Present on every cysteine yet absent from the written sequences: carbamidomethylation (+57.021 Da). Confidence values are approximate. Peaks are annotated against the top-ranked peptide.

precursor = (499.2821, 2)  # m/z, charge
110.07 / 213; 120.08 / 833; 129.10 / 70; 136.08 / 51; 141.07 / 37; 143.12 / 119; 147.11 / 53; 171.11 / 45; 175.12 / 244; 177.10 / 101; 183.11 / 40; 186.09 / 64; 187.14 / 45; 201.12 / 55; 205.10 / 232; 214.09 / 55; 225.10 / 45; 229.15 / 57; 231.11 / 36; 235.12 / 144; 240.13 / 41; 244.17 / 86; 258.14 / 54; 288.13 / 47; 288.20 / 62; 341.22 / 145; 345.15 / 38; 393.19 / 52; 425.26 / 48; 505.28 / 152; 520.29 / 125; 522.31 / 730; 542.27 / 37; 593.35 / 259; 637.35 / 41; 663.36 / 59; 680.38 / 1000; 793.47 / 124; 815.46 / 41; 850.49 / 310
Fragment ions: y(1) +R (175.12) | y(2) +I (288.20) | y(3) +H (425.26) | y(4) +P (522.31) | y(5) +A (593.35) | y(6) +S (680.38) | y(7) +I (793.47) | y(8) +G (850.49) | b(2) +FG (205.10) | y(4)-NH3 (505.28) | y(6)-NH3 (663.36) | a(2) (177.10) | int(GI-CO) (143.12) | int(GI) (171.11) | int(IS-H2O) (183.11) | int(IS) (201.12) | int(PH) (235.12) | int(GIS-H2O) (240.13) | int(GIS) (258.14) | int(SAPH) (393.19) | imm H (110.07) | imm F (120.08)
Candidates, best first:
1. FGISAPHIR 0.99
Modified residues: none
Theoretical neutral mass: 996.5505 Da
Precursor mass error: -0.9 ppm
Observed mass: 996.550 Da
Residues the ladder does not order: none

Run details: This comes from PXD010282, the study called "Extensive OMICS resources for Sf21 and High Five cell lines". Species in the dataset: Spodoptera frugiperda and Trichoplusia ni. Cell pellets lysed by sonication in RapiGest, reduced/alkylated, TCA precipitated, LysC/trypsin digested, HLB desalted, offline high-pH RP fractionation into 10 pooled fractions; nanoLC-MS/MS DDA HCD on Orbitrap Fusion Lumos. enzyme=trypsin. Fragment peaks have been charge-reduced to 1+ wherever their charge could be determined.